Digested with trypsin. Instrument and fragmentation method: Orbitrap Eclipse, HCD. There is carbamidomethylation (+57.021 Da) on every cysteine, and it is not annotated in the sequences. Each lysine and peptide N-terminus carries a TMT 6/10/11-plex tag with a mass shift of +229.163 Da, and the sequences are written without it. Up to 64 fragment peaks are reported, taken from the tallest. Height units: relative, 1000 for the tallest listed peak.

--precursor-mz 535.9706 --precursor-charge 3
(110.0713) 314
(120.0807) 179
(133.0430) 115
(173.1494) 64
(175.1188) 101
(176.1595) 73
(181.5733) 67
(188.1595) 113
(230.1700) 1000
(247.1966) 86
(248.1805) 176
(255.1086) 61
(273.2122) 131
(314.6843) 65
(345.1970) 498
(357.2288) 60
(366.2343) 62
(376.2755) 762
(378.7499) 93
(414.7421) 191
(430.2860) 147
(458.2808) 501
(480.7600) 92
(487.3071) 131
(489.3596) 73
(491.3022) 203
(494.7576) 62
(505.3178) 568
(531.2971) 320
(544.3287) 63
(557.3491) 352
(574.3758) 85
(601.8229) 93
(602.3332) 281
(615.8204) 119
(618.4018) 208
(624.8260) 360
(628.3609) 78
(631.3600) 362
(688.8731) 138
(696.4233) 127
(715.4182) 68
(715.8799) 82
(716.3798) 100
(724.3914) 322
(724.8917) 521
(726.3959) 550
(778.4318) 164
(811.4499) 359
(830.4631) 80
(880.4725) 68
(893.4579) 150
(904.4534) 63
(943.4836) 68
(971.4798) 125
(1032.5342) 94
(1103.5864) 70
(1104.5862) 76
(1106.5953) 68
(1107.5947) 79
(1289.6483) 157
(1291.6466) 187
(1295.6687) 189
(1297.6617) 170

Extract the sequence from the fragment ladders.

The precursor appears at m/z 535.9706 with charge 3+; its neutral mass is 1604.890 Da.

y ions: C-terminus first, starting mass water plus a proton (19.018):
y1 376.2755: +357.2577 = K(+229.16)
y2 505.3178: +129.0423 = E
y3 618.4018: +113.0840 = L/I
y4 778.4318: +160.0300 = C(+57.02)
y5 893.4579: +115.0261 = D
Intact peptide (MH+) less the final y ion: 712.44 = an unresolved gap

In the b series, reading runs from the N-terminus and begins at a proton (1.007):
b1 345.1970: +344.1897 = D with the terminal +229.16
b2 458.2808: +113.0838 = L/I
b3 557.3491: +99.0683 = V

Joining the ladders at b 557.3491 and y 893.4579: 156.10 = R

The matching peptide is DIVRDCLEK; 1604.896 Da is its calculated mass. These steps cannot tell L from I.

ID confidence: firm, 99%
Fragment ions:
133.0430 imm(C(cam))
230.1700 intact tag
345.1970 b1+
357.2288 b4++
376.2755 y1+
414.7421 b5++
430.2860 a2+
458.2808 b2+
487.3071 y2-H2O+
494.7576 b6++
505.3178 y2+
557.3491 b3+
615.8204 b8++
618.4018 y3+
631.3600 y8++
696.4233 b4-NH3+
778.4318 y4+
811.4499 b5-NH3+
893.4579 y5+
971.4798 b6-NH3+
1032.5342 y6-NH3+